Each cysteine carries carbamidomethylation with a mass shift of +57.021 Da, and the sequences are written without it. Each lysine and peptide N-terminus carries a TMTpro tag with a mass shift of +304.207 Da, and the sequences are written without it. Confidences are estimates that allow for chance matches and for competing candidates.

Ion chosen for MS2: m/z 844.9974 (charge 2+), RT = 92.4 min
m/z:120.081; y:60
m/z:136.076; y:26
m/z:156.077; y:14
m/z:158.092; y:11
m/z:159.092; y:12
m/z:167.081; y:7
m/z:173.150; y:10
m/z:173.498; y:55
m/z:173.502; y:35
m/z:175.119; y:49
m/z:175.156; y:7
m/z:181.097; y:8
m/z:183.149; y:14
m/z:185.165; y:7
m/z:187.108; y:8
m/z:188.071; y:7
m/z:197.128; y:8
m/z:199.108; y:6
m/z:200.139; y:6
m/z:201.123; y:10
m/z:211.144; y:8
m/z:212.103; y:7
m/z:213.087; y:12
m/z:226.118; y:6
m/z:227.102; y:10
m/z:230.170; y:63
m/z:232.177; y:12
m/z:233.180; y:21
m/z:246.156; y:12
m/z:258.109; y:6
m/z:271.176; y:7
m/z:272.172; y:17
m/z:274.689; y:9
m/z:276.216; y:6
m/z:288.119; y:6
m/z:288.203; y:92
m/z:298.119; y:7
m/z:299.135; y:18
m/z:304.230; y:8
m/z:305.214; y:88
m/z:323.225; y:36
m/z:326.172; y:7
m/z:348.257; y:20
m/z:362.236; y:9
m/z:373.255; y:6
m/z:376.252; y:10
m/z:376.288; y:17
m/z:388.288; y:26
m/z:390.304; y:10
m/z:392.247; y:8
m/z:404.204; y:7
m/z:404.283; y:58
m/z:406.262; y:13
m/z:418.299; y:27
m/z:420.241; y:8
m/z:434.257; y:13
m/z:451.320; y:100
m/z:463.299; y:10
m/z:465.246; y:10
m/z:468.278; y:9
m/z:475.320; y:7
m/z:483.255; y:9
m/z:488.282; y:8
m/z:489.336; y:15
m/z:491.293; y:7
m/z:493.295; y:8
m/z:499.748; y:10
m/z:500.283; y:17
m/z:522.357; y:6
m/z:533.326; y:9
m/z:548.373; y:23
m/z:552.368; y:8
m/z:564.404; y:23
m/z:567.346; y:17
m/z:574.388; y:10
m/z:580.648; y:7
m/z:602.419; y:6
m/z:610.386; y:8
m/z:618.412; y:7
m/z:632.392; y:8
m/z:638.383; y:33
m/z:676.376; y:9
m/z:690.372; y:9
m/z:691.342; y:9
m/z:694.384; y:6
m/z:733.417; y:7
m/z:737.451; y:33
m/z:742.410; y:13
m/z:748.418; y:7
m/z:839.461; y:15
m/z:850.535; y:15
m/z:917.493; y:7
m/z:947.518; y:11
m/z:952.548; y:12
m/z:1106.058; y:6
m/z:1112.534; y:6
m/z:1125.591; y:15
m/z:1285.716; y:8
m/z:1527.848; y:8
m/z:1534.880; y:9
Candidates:
  VYAVICDLK: very high
Theoretical neutral mass: 1687.9828 Da
Explained intensity: 29%
Cleavages seen: 7 of 8
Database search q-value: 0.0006
Precursor neutral mass: 1687.980 Da
Order taken from the database: C6-D7
Assigned peaks:
136.076  imm. Y
305.214  whole tag
376.288  a1
404.283  b1
451.320  y1
564.404  y2
567.346  b2
610.386  a3
638.383  b3
737.451  b4
839.461  y4
850.535  b5
952.548  y5
1125.591  b7
1285.716  y8

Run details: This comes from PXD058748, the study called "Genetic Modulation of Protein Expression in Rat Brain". Organism: Rattus norvegicus. Conditions of this sample: material: whole brain. Proteins were proteolysed with trypsin. Spectra from Orbitrap Fusion, fragmentation method HCD.